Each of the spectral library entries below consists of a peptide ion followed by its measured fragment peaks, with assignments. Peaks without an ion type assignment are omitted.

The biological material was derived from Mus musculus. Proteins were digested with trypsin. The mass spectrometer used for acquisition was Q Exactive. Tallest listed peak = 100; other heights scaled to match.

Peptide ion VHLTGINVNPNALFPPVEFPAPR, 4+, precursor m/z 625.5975
-----
175.119  19 y1+
212.103  29 int NP
220.635  17 y4++
237.135  27 b2+
255.146  21 y2-NH3+
283.141  38 int PNA
326.172  10 int PVE
350.220  23 b3+
423.224  40 int PPVE
440.262  100 y4+
505.280  51 y9++
587.330  54 y5+
607.318  10 b12-NH3++
607.820  11 b12-NH3++ isotope
621.371  11 b6+
716.369  44 y6+
735.411  60 b7+
815.437  19 y7+
834.484  20 b8+
912.499  33 y8+
948.522  24 b9+
1009.550  42 y9+
-----
Est. probability: 0.99